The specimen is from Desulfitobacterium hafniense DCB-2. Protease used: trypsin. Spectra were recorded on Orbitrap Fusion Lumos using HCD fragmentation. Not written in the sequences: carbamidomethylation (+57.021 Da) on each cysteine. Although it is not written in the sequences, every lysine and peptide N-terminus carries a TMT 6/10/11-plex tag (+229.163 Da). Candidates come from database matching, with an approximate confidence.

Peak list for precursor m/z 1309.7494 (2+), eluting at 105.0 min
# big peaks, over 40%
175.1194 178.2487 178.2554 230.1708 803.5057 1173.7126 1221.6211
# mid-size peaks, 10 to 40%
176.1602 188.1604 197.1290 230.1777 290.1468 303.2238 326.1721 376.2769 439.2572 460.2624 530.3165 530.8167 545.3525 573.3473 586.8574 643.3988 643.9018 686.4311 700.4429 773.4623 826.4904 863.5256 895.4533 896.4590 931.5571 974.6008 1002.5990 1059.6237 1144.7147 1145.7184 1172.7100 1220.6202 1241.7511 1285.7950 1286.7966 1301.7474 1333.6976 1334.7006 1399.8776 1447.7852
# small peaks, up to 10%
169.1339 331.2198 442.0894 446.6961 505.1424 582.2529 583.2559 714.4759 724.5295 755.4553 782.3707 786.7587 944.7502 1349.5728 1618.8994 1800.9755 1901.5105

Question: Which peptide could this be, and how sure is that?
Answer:
  TKDQAGLIIPVEITVYEDR 0.99

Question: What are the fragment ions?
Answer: 175.1194 [y1], 230.1708 [intact tag], 290.1468 [y2], 303.2238 [a1], 326.1721 [int. PVE], 331.2198 [b1], 439.2572 [int. IPVE], 582.2529 [y4], 782.3707 [y6], 803.5057 [b3], 895.4533 [y7], 931.5571 [b4], 974.6008 [a5], 1002.5990 [b5], 1059.6237 [b6], 1144.7147 [a7], 1145.7184 [a7 M+1], 1172.7100 [b7], 1173.7126 [b7 M+1], 1220.6202 [y10], 1285.7950 [b8], 1333.6976 [y11], 1334.7006 [y11 M+1]